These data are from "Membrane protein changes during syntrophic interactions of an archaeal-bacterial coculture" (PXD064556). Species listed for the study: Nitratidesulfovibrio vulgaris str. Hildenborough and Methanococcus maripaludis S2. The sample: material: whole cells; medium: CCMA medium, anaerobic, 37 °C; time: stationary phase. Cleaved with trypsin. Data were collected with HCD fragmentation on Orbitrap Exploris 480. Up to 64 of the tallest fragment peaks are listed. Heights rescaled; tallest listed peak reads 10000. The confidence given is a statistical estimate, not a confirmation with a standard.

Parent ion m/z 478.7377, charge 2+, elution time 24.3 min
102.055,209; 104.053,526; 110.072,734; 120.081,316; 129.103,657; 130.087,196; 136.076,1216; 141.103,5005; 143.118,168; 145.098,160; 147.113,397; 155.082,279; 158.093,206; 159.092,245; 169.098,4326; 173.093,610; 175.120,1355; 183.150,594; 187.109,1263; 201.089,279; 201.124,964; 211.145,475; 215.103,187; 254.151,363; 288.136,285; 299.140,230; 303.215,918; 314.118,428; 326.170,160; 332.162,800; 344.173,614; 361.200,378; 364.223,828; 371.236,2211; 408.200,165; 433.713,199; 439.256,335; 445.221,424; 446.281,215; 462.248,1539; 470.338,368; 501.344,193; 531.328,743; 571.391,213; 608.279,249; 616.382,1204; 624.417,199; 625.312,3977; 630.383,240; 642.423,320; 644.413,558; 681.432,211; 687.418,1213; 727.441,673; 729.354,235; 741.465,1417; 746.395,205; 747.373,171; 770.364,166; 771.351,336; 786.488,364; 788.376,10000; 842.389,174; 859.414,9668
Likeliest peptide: PAYYTWR (confident, 99%)
PTMs: none
Theoretical neutral mass: 955.4552 Da
Precursor error: +5.9 ppm
Share of listed intensity explained: 64%
Backbone bonds with an ion: 6 of 6
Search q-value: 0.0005
Observed mass: 955.461 Da
Specificity: one end was not made by the enzyme
Residues the ladder does not order: none
Peak labels: imm. Y (136.076), a(2) (141.103), y(1)-NH3 (158.093), imm. W (159.092), b(2) (169.098), y(1) (175.120), int TW (288.136), b(3) (332.162), y(2)-NH3 (344.173), y(2) (361.200), y(3)-NH3 (445.221), y(3) (462.248), y(4)-NH3 (608.279), y(4) (625.312), y(5)-H2O (770.364), y(5)-NH3 (771.351), y(5) (788.376), y(6)-NH3 (842.389), y(6) (859.414)